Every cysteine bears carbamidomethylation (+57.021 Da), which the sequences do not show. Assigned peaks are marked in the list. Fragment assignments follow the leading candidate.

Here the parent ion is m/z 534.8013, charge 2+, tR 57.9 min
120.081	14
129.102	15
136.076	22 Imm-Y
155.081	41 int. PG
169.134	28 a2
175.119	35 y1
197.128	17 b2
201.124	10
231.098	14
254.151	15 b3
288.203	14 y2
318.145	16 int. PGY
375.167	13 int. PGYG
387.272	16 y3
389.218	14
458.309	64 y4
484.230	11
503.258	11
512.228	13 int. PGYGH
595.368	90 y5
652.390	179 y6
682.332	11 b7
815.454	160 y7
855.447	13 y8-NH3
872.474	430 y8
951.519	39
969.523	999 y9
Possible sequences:
1. VPGYGHAVLR, 99%
PTMs: none; Formula: C49H77N15O12; Bonds covered: 9 of 9; Precursor neutral mass: 1067.588 Da; Specificity: one end was not made by the enzyme

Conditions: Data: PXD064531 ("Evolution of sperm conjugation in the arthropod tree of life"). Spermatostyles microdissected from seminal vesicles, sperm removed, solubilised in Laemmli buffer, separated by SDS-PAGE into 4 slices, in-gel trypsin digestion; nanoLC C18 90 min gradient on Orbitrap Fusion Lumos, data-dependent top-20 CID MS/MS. Recorded for this sample: organism: Cuerna striata; material: spermatostyles (pooled from several males); extract: SDS-PAGE gel slice, in-gel tryptic digest; fraction: gel slice 3. enzyme=trypsin. Tandem mass spectra were obtained on Orbitrap Fusion Lumos.